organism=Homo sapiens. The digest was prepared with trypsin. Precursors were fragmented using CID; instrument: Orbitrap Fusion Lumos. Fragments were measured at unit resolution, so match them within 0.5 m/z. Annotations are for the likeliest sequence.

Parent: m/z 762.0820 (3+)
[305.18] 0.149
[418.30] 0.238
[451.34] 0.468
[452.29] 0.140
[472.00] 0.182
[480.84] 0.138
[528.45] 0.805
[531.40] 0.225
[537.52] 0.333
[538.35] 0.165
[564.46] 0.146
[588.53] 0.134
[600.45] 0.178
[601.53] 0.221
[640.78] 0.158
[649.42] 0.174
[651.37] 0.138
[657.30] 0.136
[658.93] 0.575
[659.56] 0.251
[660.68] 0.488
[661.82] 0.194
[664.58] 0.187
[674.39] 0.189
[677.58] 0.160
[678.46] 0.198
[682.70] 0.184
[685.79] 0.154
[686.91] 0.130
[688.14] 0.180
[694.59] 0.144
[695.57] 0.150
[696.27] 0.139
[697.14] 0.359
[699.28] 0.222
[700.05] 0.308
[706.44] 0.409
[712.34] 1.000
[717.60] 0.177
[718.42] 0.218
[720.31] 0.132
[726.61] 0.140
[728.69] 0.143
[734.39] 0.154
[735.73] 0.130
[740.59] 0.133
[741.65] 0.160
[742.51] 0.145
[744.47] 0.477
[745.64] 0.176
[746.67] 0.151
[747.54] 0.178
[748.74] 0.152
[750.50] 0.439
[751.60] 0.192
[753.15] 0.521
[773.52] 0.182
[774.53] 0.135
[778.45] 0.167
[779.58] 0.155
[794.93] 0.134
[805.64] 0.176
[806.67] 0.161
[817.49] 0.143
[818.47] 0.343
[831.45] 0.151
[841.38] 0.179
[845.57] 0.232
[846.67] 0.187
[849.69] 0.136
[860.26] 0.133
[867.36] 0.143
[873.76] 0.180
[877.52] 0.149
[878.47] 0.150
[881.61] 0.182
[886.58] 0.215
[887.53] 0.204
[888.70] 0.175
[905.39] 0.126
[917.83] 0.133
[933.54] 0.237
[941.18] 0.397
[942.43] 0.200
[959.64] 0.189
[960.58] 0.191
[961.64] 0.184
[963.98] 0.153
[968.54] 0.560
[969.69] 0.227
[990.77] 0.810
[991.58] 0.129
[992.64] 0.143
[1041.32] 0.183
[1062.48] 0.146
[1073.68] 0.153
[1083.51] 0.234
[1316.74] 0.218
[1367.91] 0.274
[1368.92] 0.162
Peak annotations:
305.18  y3
968.54  y10
1083.51  y11
418.30  b1
531.40  b2
960.58  b7
1073.68  b8
537.52  b8²⁺
1316.74  b10
658.93  b10²⁺
941.18  b16²⁺
990.77  b17²⁺
1041.32  b18²⁺
845.57  a6
969.69  y10 13C
Match: [TMTpro]-ILEVGGSLQDPPGELAVTAN
How sure: 90%
Competing matches: none found
Mods: a TMTpro tag on the N-terminus
Calculated monoisotopic mass: 2283.2283 Da
Precursor error: -1.8 ppm
Matched intensity: 21%
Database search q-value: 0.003
Protein match: Protein unc-45 homolog A (UNC45A, Q9H3U1)
Position in protein: 347-366
Taxon: Homo sapiens
Peptide ends: one end was not made by the enzyme